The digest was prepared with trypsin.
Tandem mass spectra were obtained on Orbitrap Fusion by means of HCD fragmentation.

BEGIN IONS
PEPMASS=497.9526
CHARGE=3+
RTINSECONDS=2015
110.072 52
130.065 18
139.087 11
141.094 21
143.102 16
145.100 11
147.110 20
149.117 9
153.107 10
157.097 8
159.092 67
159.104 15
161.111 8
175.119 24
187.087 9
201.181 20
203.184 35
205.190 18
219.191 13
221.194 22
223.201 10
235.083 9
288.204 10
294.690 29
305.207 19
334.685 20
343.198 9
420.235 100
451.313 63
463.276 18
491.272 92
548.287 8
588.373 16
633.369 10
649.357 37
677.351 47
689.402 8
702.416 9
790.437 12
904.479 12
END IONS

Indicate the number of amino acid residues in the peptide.
The peptide is 7 residues long.

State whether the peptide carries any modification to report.
Yes, the following: an iTRAQ 8-plex tag on the N-terminus and an iTRAQ 8-plex tag on K7.

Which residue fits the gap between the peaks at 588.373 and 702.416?
Here the gap is 114.043, a match for asparagine (N) with its residue mass of 114.043.

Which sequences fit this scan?
(+304.21)-DAWLNHK(+304.21)
Confidence in the match: near certain, 99%

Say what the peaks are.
[(110.072, "imm(H)"), (159.092, "imm(W)"), (294.690, "y2^2+"), (343.198, "y3-17^2+"), (420.235, "b1"), (451.313, "y1"), (463.276, "a2"), (491.272, "b2"), (588.373, "y2"), (649.357, "a3"), (677.351, "b3"), (702.416, "y3"), (790.437, "b4"), (904.479, "b5")]

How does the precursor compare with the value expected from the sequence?
From the calculated m/z, 497.9558, an error of -6.4 ppm follows.

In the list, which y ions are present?
y1, y2 and y3.

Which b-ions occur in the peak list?
b1, b2, b3, b4 and b5.